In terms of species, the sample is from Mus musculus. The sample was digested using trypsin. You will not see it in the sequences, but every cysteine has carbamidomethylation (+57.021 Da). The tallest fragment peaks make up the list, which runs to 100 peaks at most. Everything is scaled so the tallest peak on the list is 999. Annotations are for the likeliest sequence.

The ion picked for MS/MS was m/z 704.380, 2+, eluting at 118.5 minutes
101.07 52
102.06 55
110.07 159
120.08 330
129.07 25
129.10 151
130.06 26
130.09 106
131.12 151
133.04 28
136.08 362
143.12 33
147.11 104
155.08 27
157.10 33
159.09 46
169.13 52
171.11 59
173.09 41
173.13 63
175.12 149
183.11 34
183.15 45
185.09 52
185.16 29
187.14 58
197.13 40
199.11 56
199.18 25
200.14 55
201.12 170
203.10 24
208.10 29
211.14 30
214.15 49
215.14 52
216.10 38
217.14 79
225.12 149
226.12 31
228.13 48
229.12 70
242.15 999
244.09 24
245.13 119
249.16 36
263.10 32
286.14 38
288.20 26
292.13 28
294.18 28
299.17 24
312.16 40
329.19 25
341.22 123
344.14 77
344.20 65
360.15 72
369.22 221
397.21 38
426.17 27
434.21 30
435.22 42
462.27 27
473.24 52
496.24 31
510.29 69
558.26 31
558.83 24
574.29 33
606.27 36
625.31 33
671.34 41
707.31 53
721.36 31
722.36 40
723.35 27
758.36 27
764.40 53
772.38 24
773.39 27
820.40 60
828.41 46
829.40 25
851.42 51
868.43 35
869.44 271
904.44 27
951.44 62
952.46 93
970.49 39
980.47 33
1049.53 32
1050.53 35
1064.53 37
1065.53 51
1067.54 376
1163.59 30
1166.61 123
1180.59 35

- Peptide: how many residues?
  Its length is 12 residues.

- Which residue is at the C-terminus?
  Lysine (K)

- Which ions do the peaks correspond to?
  101.07,Q immonium
120.08,F immonium
129.10,y1-H2O
130.09,y1-NH3
136.08,Y immonium
147.11,y1
169.13,int VP-CO
171.11,int PT-CO
173.13,int LS-CO
183.11,int LS-H2O
197.13,int VP
199.11,int PT
200.14,int QV-CO
201.12,int LS
214.15,a2
225.12,b2-NH3
228.13,int QV
229.12,int DL
242.15,b2
263.10,int FD
341.22,b3
360.15,int PFD
397.21,y3
435.22,y7(2+)
510.29,y4
625.31,y5
671.34,int PTPFDL
772.38,y6
869.44,y7
970.49,y8
1049.53,y9-H2O
1050.53,y9-H2O+i
1067.54,y9
1166.61,y10

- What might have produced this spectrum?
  {"IQVPTPFDLSYK": "99%"}

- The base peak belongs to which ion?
  m/z: 242.15 | Ion: b2 | Description: the first 2 residues (IQ), charge 1+

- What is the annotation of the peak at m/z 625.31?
  The identity of the m/z 625.31 peak is y5: the last 5 residues (DLSYK), charge 1+.

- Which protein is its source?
  Tyrosine-protein kinase FRK (Frk, Q922K9), residues 218 to 229 (other genes whose proteins hold it: 1).